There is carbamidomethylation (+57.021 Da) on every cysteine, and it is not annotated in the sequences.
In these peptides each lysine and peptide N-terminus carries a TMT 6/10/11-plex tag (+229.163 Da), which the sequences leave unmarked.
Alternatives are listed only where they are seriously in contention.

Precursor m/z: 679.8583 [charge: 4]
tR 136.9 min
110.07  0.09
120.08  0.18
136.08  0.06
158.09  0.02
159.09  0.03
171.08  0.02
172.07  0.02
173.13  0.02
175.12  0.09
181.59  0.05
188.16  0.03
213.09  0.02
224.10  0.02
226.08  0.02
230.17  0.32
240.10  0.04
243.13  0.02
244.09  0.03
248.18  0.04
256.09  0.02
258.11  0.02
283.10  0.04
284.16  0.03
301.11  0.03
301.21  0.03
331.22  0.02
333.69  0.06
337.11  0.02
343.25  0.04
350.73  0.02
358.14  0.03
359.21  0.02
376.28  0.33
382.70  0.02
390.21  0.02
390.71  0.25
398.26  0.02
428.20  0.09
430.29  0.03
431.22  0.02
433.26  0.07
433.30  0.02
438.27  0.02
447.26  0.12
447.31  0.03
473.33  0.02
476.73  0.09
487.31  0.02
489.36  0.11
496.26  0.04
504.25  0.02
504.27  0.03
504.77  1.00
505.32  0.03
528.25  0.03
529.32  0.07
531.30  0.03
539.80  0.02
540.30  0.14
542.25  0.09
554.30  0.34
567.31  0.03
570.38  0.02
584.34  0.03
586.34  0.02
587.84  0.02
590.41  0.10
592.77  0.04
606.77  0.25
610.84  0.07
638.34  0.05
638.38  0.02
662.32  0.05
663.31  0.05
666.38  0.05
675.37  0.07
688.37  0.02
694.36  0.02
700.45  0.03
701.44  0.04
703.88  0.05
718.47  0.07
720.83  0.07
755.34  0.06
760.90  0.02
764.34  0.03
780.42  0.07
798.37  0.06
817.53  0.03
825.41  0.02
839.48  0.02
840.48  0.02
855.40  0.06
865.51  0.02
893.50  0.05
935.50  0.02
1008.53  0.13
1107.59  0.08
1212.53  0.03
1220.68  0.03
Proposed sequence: AHEACGPMEIDSALSTVQTLK (99%)
Elemental formula: C110[13C]8H196N28[15N]2O38S2; Calculated mass: 2715.3977 Da; Error: +2.3 ppm; Intensity explained: 34%; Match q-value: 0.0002; Neutral mass: 2715.404 Da; Residues whose order the peaks leave open: A13-T16
What each peak is:
- 376.28: y(1)
- 489.36: y(2)
- 590.41: y(3)
- 718.47: y(4)
- 817.53: y(5)
- 301.21: b(1)
- 438.27: b(2)
- 567.31: b(3)
- 284.16: b(3)^2+
- 638.34: b(4)
- 798.37: b(5)
- 855.40: b(6)
- 428.20: b(6)^2+
- 476.73: b(7)^2+
- 542.25: b(8)^2+
- 1212.53: b(9)
- 606.77: b(9)^2+
- 663.31: b(10)^2+
- 720.83: b(11)^2+
- 764.34: b(12)^2+
- 700.45: y(4)-H2O
- 701.44: y(4)-NH3
- 350.73: y(4)-H2O^2+
- 755.34: b(12)-H2O^2+
- 358.14: internal PME
- 110.07: imm H
- 230.17: tag ion

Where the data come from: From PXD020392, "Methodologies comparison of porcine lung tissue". The sample was obtained from Sus scrofa domesticus. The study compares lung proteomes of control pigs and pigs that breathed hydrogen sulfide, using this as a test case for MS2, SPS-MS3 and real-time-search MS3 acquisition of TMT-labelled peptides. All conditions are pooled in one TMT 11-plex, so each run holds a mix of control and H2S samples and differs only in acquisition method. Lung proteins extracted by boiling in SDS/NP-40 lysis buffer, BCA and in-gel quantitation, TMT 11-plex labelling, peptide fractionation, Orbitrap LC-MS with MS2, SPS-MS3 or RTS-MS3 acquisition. Experimental condition: material: lung tissue; tmt mix: control and hydrogen sulfide inhalation lung samples; fraction: fraction 4. The protease used was trypsin. Fragmentation was carried out by HCD, with Orbitrap Fusion Lumos as the instrument.